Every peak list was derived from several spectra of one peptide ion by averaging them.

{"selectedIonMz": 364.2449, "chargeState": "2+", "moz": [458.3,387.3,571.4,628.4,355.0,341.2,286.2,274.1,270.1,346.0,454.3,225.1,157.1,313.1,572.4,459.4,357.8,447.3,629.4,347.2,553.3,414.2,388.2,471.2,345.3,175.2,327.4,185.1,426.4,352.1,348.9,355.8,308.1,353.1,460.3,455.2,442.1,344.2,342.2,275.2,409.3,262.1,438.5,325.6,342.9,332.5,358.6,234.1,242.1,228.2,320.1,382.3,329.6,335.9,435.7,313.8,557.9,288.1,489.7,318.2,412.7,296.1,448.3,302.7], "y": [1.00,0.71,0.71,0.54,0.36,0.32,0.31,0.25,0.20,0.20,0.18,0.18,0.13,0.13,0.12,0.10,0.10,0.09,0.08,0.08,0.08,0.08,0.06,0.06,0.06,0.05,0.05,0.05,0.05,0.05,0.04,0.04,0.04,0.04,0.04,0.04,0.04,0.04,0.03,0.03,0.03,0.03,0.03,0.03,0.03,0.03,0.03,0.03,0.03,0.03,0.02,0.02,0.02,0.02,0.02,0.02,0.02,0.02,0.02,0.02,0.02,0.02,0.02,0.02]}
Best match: VGLALVR
Match probability: 0.99
Could also be: none
Modifications: none
Formula: C33H62N10O8
Matched intensity: 70%
Backbone bonds with an ion: 6 of 6
Source protein: Iron-sulfur cluster assembly factor IBA57, mitochondrial (iba57, Q09929)
Location: 285-291
Order taken from the database: none
Peaks accounted for: 157.1: b2; 175.2: y1; 270.1: b3; 274.1: y2; 286.2: y5^2; 341.2: b4; 355.0: precursor-18^2; 387.3: y3; 388.2: y3 iso1; 454.3: b5; 455.2: b5 iso1; 458.3: y4; 459.4: y4 iso1; 571.4: y5; 572.4: y5 iso1; 628.4: y6; 629.4: y6 iso1

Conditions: Source species: Schizosaccharomyces pombe. Fragmentation type: CID. Fragment tolerance: 0.5 m/z.